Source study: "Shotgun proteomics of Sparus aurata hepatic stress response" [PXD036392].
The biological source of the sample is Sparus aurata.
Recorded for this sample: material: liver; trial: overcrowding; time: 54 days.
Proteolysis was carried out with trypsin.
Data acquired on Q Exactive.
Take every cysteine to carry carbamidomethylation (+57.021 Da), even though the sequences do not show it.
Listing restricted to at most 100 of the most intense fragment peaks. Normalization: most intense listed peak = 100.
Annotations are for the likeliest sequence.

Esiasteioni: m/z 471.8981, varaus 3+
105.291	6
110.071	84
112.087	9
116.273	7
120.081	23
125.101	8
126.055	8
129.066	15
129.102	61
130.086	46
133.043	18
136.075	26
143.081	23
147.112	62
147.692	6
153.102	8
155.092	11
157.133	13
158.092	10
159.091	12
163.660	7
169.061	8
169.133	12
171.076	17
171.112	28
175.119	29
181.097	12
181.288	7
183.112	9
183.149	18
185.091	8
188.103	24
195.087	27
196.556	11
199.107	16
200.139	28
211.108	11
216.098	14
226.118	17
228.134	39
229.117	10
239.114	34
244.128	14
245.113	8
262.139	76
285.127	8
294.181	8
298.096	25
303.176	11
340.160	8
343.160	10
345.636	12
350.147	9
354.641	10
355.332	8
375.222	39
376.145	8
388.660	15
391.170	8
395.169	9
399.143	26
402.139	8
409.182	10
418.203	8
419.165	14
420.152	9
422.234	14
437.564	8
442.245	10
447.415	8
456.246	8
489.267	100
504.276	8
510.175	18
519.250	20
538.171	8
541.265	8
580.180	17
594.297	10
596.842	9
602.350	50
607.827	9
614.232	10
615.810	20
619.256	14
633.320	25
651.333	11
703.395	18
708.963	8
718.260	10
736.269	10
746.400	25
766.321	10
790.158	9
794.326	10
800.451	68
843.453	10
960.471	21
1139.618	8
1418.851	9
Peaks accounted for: y1 +K at 147.112, y2 +D at 262.139, y3 +L at 375.222, y4 +N at 489.267, y5 +I at 602.350, y6 +T at 703.395, y7 +P at 800.451, y8 +C at 960.471, b2 +NT at 216.098, b5 +THC at 614.232, y1-18 at 129.102, y1-17 at 130.086, y2-18 at 244.128, y2-17 at 245.113, b7-18 at 794.326, a2 at 188.103, int TTH at 340.160, int NLD at 343.160, int THC at 399.143, int INLD at 456.246, immonium H at 110.071, immonium C(cam) at 133.043
Best match: NTTHCPTINLDK, 99%
Chemical formula: C58H96N18O21S
Mass error: +0.5 ppm
Share of listed intensity explained: 43%
Bond coverage: 9 of 11
Precursor neutral mass: 1412.672 Da
Residues the ladder does not order: N1-T2, T3-H4